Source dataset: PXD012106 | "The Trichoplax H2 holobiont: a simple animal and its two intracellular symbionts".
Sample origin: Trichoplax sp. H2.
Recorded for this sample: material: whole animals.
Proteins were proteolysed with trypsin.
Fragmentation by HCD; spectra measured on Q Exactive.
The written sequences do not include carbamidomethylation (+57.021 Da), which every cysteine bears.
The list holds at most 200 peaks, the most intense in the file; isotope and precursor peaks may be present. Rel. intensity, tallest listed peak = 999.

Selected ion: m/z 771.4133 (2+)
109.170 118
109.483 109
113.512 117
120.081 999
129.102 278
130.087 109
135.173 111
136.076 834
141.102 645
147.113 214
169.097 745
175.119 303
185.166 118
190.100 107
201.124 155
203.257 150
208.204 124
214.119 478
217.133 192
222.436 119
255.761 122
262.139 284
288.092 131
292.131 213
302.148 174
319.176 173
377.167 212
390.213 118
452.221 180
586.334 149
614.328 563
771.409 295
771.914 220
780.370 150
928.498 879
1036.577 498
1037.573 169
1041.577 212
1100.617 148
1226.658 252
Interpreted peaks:
ion	m/z
y1 +K	147.113
y2 +D	262.139
y3 +D	377.167
y8	928.498
y9 +L	1041.577
y11 +GQ	1226.658
b2 +AP	169.097
b6	614.328
y1-H2O	129.102
y1-NH3	130.087
a2	141.102
a6	586.334
precursor²⁺	771.409
internal-PFG	302.148
imm. F	120.081
precursor²⁺+i	771.914
Top hit: APFGQLPILEVDDK
Assignment confidence: very strong
Modifications: none
Chemical formula: C71H112N16O22
Calculated monoisotopic mass: 1540.8137 Da
Mass error: -1.1 ppm
Matched intensity: 56%
Backbone bonds with an ion: 7 of 13
Order not shown by the fragments: A1-P2, G4-Q5, P7-V11